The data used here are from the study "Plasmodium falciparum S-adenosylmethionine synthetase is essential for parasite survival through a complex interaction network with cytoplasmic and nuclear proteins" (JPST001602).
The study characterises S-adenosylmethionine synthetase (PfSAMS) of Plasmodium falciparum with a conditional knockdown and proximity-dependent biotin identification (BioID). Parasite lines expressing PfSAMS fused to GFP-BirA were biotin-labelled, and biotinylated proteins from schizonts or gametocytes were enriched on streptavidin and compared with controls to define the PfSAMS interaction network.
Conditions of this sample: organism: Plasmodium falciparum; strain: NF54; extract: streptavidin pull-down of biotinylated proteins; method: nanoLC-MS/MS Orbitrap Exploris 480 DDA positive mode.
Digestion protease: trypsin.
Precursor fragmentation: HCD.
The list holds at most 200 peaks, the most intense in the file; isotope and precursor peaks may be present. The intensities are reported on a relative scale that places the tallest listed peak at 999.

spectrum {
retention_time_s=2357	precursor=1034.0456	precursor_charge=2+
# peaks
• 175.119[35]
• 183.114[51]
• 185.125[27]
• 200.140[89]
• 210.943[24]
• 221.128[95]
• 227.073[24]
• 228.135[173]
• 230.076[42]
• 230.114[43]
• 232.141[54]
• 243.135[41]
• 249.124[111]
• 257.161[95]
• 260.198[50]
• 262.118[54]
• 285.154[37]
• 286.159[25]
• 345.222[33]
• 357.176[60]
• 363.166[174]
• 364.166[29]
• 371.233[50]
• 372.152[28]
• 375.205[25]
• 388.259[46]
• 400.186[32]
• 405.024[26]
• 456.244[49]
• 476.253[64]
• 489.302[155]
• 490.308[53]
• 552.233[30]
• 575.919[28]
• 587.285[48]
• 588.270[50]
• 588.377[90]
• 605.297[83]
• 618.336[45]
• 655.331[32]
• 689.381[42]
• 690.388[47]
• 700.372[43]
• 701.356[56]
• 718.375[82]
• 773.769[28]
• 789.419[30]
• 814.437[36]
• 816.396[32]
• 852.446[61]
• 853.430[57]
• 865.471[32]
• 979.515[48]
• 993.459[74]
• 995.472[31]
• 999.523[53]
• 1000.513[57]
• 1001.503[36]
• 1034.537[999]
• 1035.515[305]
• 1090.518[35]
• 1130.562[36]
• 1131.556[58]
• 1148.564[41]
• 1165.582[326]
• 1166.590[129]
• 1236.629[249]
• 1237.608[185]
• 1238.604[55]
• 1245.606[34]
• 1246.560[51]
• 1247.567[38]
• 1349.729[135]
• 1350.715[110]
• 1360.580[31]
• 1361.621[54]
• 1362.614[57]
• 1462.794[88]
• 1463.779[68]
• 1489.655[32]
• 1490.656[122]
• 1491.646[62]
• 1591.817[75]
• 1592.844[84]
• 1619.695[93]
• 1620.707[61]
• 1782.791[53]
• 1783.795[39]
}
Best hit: TFNIELLAGENNYVTQLK [near certain, 99%]
Calculated monoisotopic mass: 2066.0684 Da
Mass error: +4.0 ppm
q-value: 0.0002
Residues whose order the peaks leave open: T1-F2, G9-E10, N12-Y13, L17-K18
Matched peaks: 200.140 [NI-CO internal]; 221.128 [a_2]; 228.135 [NI internal]; 230.114 [TQ internal]; 243.135 [IE internal]; 249.124 [b_2]; 260.198 [y_2]; 262.118 [FN internal]; 357.176 [NIE internal]; 363.166 [b_3]; 364.166 [b_3 M+1]; 371.233 [y_3-NH3]; 372.152 [AGEN internal]; 375.205 [FNI internal]; 388.259 [y_3]; 476.253 [b_4]; 489.302 [y_4]; 490.308 [y_4 M+1]; 587.285 [b_5-H2O]; 588.270 [b_5-NH3]; 588.377 [y_5]; 605.297 [b_5]; 690.388 [a_6]; 700.372 [b_6-H2O]; 701.356 [b_6-NH3]; 718.375 [b_6]; 814.437 [b_7-NH3]; 865.471 [y_7]; 979.515 [y_8]; 1148.564 [y_10-NH3]; 1165.582 [y_10]; 1166.590 [y_10 M+1]; 1236.629 [y_11]; 1349.729 [y_12]; 1462.794 [y_13]; 1591.817 [y_14]